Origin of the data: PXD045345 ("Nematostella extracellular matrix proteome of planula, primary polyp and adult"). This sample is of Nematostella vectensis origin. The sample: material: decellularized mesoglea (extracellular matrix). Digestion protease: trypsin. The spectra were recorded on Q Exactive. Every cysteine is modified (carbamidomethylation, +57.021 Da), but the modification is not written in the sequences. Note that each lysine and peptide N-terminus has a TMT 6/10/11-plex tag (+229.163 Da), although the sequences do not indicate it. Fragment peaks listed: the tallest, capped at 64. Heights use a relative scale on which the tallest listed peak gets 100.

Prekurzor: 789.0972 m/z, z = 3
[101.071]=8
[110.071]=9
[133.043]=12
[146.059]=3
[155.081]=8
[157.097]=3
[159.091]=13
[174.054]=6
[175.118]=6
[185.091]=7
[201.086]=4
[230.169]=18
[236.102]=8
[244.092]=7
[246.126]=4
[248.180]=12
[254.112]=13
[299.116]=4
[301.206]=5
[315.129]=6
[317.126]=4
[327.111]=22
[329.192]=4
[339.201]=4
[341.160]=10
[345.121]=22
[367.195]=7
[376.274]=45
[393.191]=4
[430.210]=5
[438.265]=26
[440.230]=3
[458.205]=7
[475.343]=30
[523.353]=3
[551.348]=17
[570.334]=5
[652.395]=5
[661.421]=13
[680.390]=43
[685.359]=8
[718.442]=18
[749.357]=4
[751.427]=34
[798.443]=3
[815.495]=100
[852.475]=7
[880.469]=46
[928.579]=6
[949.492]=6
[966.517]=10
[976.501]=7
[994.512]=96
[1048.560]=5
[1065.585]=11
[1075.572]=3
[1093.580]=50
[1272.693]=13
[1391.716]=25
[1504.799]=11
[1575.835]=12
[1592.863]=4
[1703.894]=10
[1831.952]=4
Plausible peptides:
- AHIEAENVPSCLPGWVK [secure]
Modified residues: only the fixed ones
Elemental formula: C101[13C]8H171N25[15N]2O29S
Mass error: +1.3 ppm
Intensity explained: 80%
Cleavages seen: 14 of 16
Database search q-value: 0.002
Measured neutral mass: 2364.270 Da
Fragment matches: 110.07: imm(H) | 133.04: imm(C(cam)) | 155.08: int(PG) | 157.10: int(PS-CO) | 159.09: imm(W) | 185.09: int(PS) | 201.09: int(EA) | 230.17: intact tag | 244.09: int(EN) | 301.21: b1 | 315.13: int(AEN) | 327.11: int(PSC-H2O) | 341.16: int(PGW) | 345.12: int(PSC) | 376.27: y1 | 438.27: b2 | 440.23: int(PGWV) | 458.21: int(PSCL) | 475.34: y2 | 523.35: a3 | 551.35: b3 | 652.40: a4 | 661.42: y3 | 680.39: b4 | 718.44: y4 | 751.43: b5 | 815.50: y5 | 852.48: a6 | 880.47: b6 | 928.58: y6 | 966.52: a7 | 976.50: b7-H2O | 994.51: b7 | 1065.59: a8 | 1075.57: b8-H2O | 1093.58: b8 | 1272.69: y9